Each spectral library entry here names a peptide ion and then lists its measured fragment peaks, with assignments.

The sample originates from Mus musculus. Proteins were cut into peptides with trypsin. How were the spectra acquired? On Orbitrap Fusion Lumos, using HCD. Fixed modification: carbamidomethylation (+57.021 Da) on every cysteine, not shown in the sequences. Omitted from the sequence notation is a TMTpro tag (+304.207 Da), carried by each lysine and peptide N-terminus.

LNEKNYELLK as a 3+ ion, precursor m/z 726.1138
101.0708 <45> 104.1072 <56> 110.0712 <116> 112.6006 <43>
120.0806 <114> 124.0868 <99> 136.0758 <140> [imm Y] 146.6770 <52>
153.8609 <61> 174.1537 <62> 175.1189 <189> 175.8768 <57>
176.7477 <56> 178.2601 <965> 195.6026 <65> 210.0254 <117>
230.1705 <985> 232.1767 <136> 248.1946 <76> 299.0610 <66>
305.2147 <689> [whole tag] 323.2260 <366> 372.5238 <72> 376.2001 <73>
388.2881 <228> 390.3040 <284> [a1] 404.2832 <199> 409.2878 <68>
418.2986 <828> [b1] 421.5837 <102> 440.5918 <295> 451.3205 <1000> [y1]
494.2736 <197> 531.3826 <160> 532.3420 <135> [b2] 542.8353 <75>
547.3472 <86> [b4²⁺] 556.3365 <88> 564.4048 <410> [y2] 580.3553 <86>
588.4050 <82> 592.3638 <164> 604.8724 <101> 619.3678 <84>
625.3670 <84> 637.4070 <74> 640.3745 <446> 649.3834 <189>
661.3856 <104> [b3] 671.9061 <145> 675.4372 <201> 676.4092 <79>
677.4879 <325> [y3] 685.8957 <109> [b6²⁺] 694.4063 <809> 720.4374 <141> [prec-NH3³⁺]
750.4236 <226> [b7²⁺] 750.9243 <272> [b7²⁺+i] 777.3904 <102> 782.8130 <70>
806.5270 <95> [y4] 806.9630 <100> [b8²⁺] 807.4627 <174> [b8²⁺+i] 863.5046 <103> [b9²⁺]
869.9418 <74> 880.5057 <75> 921.4437 <168> 958.5510 <125>
969.5836 <140> 974.5758 <173> 989.5314 <75> 996.5893 <90>
1001.5909 <119> 1002.0934 <185> 1009.0992 <172> 1010.0991 <271>
1010.6013 <875> 1010.9861 <67> 1011.9875 <95> 1034.5250 <272>
1048.6036 <133> 1051.6001 <94> 1084.6404 <121> 1204.4926 <80>
1222.6677 <81> 1232.6964 <109> 1233.6897 <178> 1279.6925 <147>
1291.6840 <408> 1293.6990 <173> 1294.7483 <337> 1295.7252 <368>
1296.7028 <436> 1297.6949 <703> 1320.6914 <112> 1570.8962 <116>
1862.0657 <169> 1864.0692 <192> 1868.0819 <138> 1869.0564 <122>
Assignment confidence: 0.99

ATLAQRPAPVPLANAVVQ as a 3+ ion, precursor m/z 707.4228
102.0550 <15> 110.0712 <26> 120.0808 <21> 136.0757 <18>
147.0765 <268> [y1] 158.0926 <17> [int(AN-CO)] 175.1189 <13> 178.2598 <65>
183.1490 <37> [int(PL-CO)] 186.0875 <31> [int(AN)] 211.1440 <52> [int(PL)] 229.1185 <25> [y2-NH3]
230.1704 <55> 232.1776 <12> 246.1452 <201> [y2] 257.1246 <20> [int(ANA)]
276.1671 <15> 282.1814 <35> [int(PLA)] 300.1191 <15> 305.2151 <41> [whole tag]
315.2012 <23> 323.1953 <15> 323.2251 <15> 376.2525 <30> [b1]
388.2886 <19> 396.2240 <84> [int(PLAN)] 404.2462 <35> 404.2782 <10>
418.3002 <11> 433.2737 <34> 439.2681 <12> 451.3202 <94>
467.2621 <44> [int(PLANA)] 469.6193 <28> 473.2941 <25> [b6²⁺] 477.3008 <12> [b2]
507.3151 <11> 519.2531 <24> 521.3082 <10> 546.3589 <23>
557.3397 <104> [b8²⁺] 562.3502 <10> 590.3835 <18> [b3] 592.3503 <14> [int(PVPLAN)]
592.6874 <151> 605.8666 <26> [b9²⁺] 629.3951 <13> 632.3372 <34>
641.4028 <159> 645.3818 <43> 647.4068 <13> 654.8987 <59>
655.4000 <1000> [b10²⁺] 689.4272 <74> 690.4109 <88> 703.9294 <22> [b11²⁺]
745.4215 <23> 746.4749 <51> 758.4627 <12> 760.4694 <257> [b12²⁺]
776.4483 <73> 781.9916 <19> 789.4822 <11> [b5] 795.4949 <11>
795.9871 <300> [b13²⁺] 815.4841 <12> 821.4556 <18> 839.0073 <41>
844.4965 <14> [b14-NH3²⁺] 852.5068 <16> 853.0090 <540> [b14²⁺] 854.9432 <11>
874.5327 <108> 880.0177 <14> [b15-NH3²⁺] 882.4777 <10> 884.5120 <18>
888.5272 <511> [b15²⁺] 902.5184 <12> 915.5463 <13> 924.0673 <38>
928.5566 <13> [b6-NH3] 929.5544 <17> [b16-NH3²⁺] 931.4897 <13> 937.5551 <11>
938.0621 <129> [b16²⁺] 945.5835 <18> [b6] 987.5936 <20> [b17²⁺] 988.5040 <29>
1018.5825 <11> 1096.6483 <12> [b8-NH3] 1102.5542 <29> 1117.1145 <11>
1151.6698 <11> 1165.5974 <10> 1256.7262 <13> 1281.7931 <24> [a10]
1292.7642 <11> [b10-NH3] 1309.7898 <33> [b10] 1549.9006 <10> 1688.9851 <12>
Assignment confidence: 0.99

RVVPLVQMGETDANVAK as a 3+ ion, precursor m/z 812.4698
101.9308 <23> 102.6783 <25> 103.5488 <21> 110.0713 <24>
116.4401 <31> 117.3179 <27> 136.0756 <50> 171.2268 <30>
175.1187 <112> 178.2556 <233> 178.2655 <303> 182.5413 <36>
187.0716 <35> [int(GE)] 188.8507 <43> 197.9211 <34> 211.1451 <50> [int(PL)]
217.0822 <68> [int(TD)] 222.1170 <42> 230.1706 <445> 232.1772 <69>
243.1334 <36> 280.4701 <42> 288.4435 <39> 305.2142 <288> [whole tag]
316.2317 <44> 322.2410 <110> 323.2254 <91> 326.1123 <62>
364.7582 <60> 378.7559 <70> [b4²⁺] 385.1374 <42> 388.2879 <174>
404.2809 <44> 421.3008 <144> 435.2977 <122> [b5²⁺] 451.3198 <696> [y1]
451.3527 <69> 470.8352 <147> 484.8325 <224> [b6²⁺] 493.3467 <57>
495.2888 <204> 522.3574 <1000> [y2] 532.3415 <59> 532.3881 <50> [a2]
534.3652 <42> 534.8632 <188> 548.3665 <78> 548.8628 <707> [b7²⁺]
560.3847 <48> [b2] 608.3749 <66> 614.3821 <215> [b8²⁺] 619.4111 <500>
621.4250 <259> [y3] 631.4081 <76> 631.4599 <88> [a3] 642.4273 <116> [b3-NH3]
642.8937 <160> [b9²⁺] 659.4551 <97> [b3] 693.4176 <94> 707.4141 <274> [b10²⁺]
732.4568 <72> 735.4684 <161> [y4] 782.4362 <50> 806.5178 <168>
806.7967 <50> [prec-NH3³⁺] 815.4520 <560> [b12²⁺] 841.5947 <124> [a5] 850.9695 <157> [b13²⁺]
869.5927 <116> [b5] 883.4828 <54> 885.4881 <89> 899.9972 <47>
907.9893 <137> [b14²⁺] 911.4774 <98> 921.5339 <75> [y6] 940.6647 <163> [a6]
968.6586 <233> [b6] 1022.5803 <86> [y7] 1043.3439 <55> 1068.7216 <83> [a7]
1079.7010 <54> 1096.7206 <208> [b7] 1132.1274 <68> 1138.1295 <145>
1140.6445 <251> 1153.6097 <60> 1199.7618 <75> [a8] 1208.6411 <72> [y9]
1227.7560 <71> [b8] 1256.7791 <46> 1282.6461 <80> 1383.7017 <70>
1413.8116 <72> [b10] 1467.7433 <61> [y11] 1629.8900 <115> [b12]
Assignment confidence: 0.99

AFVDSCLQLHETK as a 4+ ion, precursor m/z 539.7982
105.0657 <28> 110.0714 <76> [imm H] 120.0809 <213> [imm F] 136.0758 <43>
175.0715 <30> 178.2597 <104> 215.1027 <49> [int(VD)] 219.1490 <25>
223.0640 <21> 225.0618 <18> 229.1012 <21> 230.1708 <53>
242.1498 <21> [int(LQ)] 246.1270 <29> 248.0701 <51> [int(SC)] 272.0878 <19>
283.0488 <19> 299.0623 <51> 301.0589 <168> 303.0547 <47>
305.2149 <112> [whole tag] 306.1792 <35> 323.2256 <162> 337.2037 <33>
345.0864 <55> [int(DSC-H2O)] 348.2574 <63> [a1] 361.0257 <22> 361.1545 <25> [int(SCL)]
363.0973 <58> [int(DSC)] 375.2492 <37> 376.2518 <561> [b1] 376.2798 <19>
385.1707 <21> 385.2406 <34> 388.2886 <23> 402.1804 <24> [int(CLQ)]
403.8512 <69> 409.2377 <20> 409.7386 <88> [y4²⁺] 417.0356 <27>
418.2989 <33> 419.0332 <58> 425.8029 <25> 451.3207 <247> [y1]
466.2803 <102> [y5²⁺] 475.3380 <54> 476.1819 <27> [int(DSCL)] 489.2128 <20> [int(SCLQ)]
491.2921 <46> 495.3260 <125> [a2] 507.1027 <43> 518.2996 <21>
521.3045 <53> [y6-H2O²⁺] 521.7967 <73> [y6-NH3²⁺] 522.3202 <67> 523.3206 <1000> [b2]
525.8629 <101> 530.3104 <82> [y6²⁺] 534.3574 <33> [y2-H2O] 552.3665 <50> [y2]
564.4045 <24> 575.3135 <18> 586.8522 <239> [y7²⁺] 594.3942 <19> [a3]
604.3333 <26> 605.3378 <224> 611.3512 <112> 621.4265 <33>
622.3902 <132> [b3] 631.4090 <39> 658.3570 <20> [y8-NH3²⁺] 663.4018 <20> [y3-H2O]
666.8688 <143> [y8²⁺] 681.4115 <129> [y3] 698.3859 <49> 701.3790 <18> [y9-H2O²⁺]
710.3845 <199> [y9²⁺] 718.4216 <38> 722.4739 <44> 737.4170 <123> [b4]
758.8926 <72> [y10-H2O²⁺] 767.3975 <27> 767.8972 <330> [y10²⁺] 785.4191 <34>
807.4387 <23> 817.4368 <40> [y11²⁺] 818.4694 <202> [y4] 824.4468 <35> [b5]
833.4448 <55> 854.3838 <22> 900.4423 <31> 918.5793 <28>
923.6014 <23> 924.5958 <25> 931.5547 <101> [y5] 984.4816 <19> [b6]
1059.6075 <29> [y6] 1262.6255 <21> 1264.6439 <23> 1377.6664 <21>
Assignment confidence: 0.99